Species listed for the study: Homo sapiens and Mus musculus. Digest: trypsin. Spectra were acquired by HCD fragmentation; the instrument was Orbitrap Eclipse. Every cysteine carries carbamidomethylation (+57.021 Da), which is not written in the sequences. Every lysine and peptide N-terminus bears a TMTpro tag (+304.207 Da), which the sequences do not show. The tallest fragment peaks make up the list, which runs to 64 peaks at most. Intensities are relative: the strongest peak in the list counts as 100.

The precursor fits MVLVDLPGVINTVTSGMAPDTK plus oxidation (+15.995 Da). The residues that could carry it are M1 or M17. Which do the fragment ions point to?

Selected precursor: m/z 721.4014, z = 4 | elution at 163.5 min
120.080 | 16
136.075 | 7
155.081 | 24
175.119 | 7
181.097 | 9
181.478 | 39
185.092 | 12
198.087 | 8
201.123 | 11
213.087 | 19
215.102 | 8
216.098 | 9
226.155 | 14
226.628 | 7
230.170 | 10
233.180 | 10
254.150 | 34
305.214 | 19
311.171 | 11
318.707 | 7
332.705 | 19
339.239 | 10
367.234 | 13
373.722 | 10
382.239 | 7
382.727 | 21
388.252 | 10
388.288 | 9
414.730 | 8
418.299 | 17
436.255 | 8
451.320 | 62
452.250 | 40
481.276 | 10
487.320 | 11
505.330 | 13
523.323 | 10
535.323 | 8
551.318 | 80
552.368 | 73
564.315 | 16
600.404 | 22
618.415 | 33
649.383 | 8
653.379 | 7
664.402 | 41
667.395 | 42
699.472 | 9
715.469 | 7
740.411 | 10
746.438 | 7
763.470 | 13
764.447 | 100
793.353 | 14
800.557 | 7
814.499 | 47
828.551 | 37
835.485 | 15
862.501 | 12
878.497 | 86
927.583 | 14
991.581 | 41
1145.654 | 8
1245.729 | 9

What is seen for b2 at 551.318, b3 at 664.402 and b5 at 878.497 fits M1 and does not fit M17. The residue carrying it is M1: M[Oxidation]VLVDLPGVINTVTSGMAPDTK.

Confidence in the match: 0.99
Explained peaks: y4 at 764.45 | b5 at 878.50 | b2 at 551.32 | y2 at 552.37 | y1 at 451.32 | b5-CH4SO at 814.50 | y3 at 667.40 | b3 at 664.40 | b6 at 991.58 | b1 at 452.25 | internal PGV at 254.15 | internal PG at 155.08 | b3-CH4SO at 600.40 | y4++ at 382.73 | internal PD at 213.09 | intact tag at 305.21 | y5 at 835.49 | b6-CH4SO at 927.58 | internal LPGV at 367.23 | b4 at 763.47 | internal PD-CO at 185.09 | b2-CH4SO at 487.32 | internal TV at 201.12 | y4-H2O++ at 373.72 | internal PGVIN at 481.28 | a2 at 523.32 | internal NT at 216.10 | b4-CH4SO at 699.47 | internal NT-H2O at 198.09 | b8 at 1145.65 | internal VD at 215.10 | y3-H2O at 649.38 | y4-H2O at 746.44